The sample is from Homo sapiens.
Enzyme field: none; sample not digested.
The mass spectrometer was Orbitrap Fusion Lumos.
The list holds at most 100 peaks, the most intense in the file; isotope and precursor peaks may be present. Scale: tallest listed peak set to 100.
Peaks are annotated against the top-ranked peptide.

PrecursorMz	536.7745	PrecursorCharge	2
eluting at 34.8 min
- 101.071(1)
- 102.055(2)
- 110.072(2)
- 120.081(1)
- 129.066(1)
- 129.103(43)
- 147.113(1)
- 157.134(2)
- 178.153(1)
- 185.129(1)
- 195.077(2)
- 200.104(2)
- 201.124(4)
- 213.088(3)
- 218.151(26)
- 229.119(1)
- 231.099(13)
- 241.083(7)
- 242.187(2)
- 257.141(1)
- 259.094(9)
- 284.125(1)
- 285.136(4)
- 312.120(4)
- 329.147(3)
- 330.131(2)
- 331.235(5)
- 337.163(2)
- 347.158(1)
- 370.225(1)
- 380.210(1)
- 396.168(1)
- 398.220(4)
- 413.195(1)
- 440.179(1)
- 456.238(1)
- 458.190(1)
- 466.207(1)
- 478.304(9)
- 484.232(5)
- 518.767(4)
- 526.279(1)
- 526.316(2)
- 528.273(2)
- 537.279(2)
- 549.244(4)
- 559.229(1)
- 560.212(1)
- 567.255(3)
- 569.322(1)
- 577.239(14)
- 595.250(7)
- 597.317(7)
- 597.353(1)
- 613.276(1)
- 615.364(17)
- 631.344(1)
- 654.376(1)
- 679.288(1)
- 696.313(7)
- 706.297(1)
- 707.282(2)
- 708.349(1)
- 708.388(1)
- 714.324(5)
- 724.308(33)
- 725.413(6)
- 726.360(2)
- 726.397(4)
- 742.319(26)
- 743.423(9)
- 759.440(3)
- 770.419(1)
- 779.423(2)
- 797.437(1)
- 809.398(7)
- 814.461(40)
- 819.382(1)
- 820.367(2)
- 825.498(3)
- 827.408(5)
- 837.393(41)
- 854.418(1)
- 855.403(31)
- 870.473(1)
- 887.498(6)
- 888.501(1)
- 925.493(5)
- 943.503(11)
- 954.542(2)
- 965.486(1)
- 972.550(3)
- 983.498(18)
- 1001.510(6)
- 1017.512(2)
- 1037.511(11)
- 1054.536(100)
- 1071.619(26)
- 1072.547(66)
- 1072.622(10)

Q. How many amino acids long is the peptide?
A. 9 residues in total.

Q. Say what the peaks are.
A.
* 1072.547 = parent
* 837.393 = b7-H2O
* 814.461 = y7
* 724.308 = b6-H2O
* 855.403 = b7
* 218.151 = y2
* 742.319 = b6
* 983.498 = b8
* 615.364 = y5
* 577.239 = b5-H2O
* 231.099 = a2
* 943.503 = y8
* 743.423 = y6
* 478.304 = y4
* 259.094 = b2
* 595.250 = b5
* 241.083 = b2-H2O
* 827.408 = a7
* 925.493 = y8-H2O
* 484.232 = internal AQHF
* 714.324 = a6
* 331.235 = y3
* 398.220 = internal HFI
* 312.120 = b3-H2O
* 201.124 = y2-NH3
* 726.397 = y6-NH3
* 285.136 = internal HF
* 567.255 = a5
* 329.147 = internal EAQ
* 526.316 = internal HFIK
* 242.187 = internal IK
* 102.055 = a1
* 200.104 = internal AQ
* 337.163 = internal AQH
* 110.072 = immonium H
* 330.131 = b3
* 440.179 = b4-H2O
* 413.195 = internal QHF
* 458.190 = b4
* 526.279 = internal QHFI
* 101.071 = immonium Q
* 120.081 = immonium F
* 257.141 = internal HF-CO
* 965.486 = b8-H2O
* 797.437 = y7-NH3
* 466.207 = internal EAQH

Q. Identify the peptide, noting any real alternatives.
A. EEAQHFIKA, 99%
Probable co-eluting peptide: ALQKRLDEV/2 at m/z 536.31, with b2 185.129, y5 631.344, y6 759.440, b7 825.498, y7 887.498, b8 954.542